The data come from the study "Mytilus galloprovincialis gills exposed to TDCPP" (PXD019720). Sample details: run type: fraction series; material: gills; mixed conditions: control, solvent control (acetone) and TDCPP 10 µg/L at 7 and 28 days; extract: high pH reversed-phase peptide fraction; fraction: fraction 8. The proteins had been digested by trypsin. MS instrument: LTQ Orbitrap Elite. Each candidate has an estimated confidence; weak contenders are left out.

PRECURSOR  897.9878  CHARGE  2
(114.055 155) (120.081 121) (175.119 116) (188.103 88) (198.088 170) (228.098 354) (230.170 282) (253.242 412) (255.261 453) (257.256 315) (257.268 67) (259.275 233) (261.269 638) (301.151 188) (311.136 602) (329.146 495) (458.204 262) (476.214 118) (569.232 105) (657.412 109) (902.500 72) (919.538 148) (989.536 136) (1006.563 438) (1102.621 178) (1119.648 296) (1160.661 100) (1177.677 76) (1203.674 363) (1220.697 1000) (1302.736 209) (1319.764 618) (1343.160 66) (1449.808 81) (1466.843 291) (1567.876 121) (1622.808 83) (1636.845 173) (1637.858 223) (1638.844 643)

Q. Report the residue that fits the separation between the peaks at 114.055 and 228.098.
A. Measured gap 114.043 versus residue mass 114.043: a match to asparagine (N).

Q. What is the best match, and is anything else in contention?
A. (ac)-ANTFVTLSSWNK(tmt)R
Posterior probability: 99%
Not ruled out: none

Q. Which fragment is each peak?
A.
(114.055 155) [b1] (120.081 121) [F immonium] (175.119 116) [y1] (188.103 88) [none] (198.088 170) [none] (228.098 354) [b2] (230.170 282) [intact tag] (253.242 412) [none] (255.261 453) [none] (257.256 315) [none] (257.268 67) [none] (259.275 233) [none] (261.269 638) [none] (301.151 188) [a3] (311.136 602) [b3-H2O] (329.146 495) [b3] (458.204 262) [b4-H2O] (476.214 118) [b4] (569.232 105) [none] (657.412 109) [none] (902.500 72) [y5-NH3] (919.538 148) [y5] (989.536 136) [y6-NH3] (1006.563 438) [y6] (1102.621 178) [y7-NH3] (1119.648 296) [y7] (1160.661 100) [none] (1177.677 76) [none] (1203.674 363) [y8-NH3] (1220.697 1000) [y8] (1302.736 209) [y9-NH3] (1319.764 618) [y9] (1343.160 66) [none] (1449.808 81) [y10-NH3] (1466.843 291) [y10] (1567.876 121) [y11] (1622.808 83) [none] (1636.845 173) [none] (1637.858 223) [none] (1638.844 643) [none]

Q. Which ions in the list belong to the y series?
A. y1, y5, y6, y7, y8, y9, y10 and y11.

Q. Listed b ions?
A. b1, b2, b3 and b4.

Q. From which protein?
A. Galectin (MGAL_10B059578, A0A8B6BXH8), residues 2 to 14.

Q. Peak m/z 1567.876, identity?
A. The peak at m/z 1567.876 comes from y11, that is, the last 11 residues (TFVTLSSWNKR), charge 1+.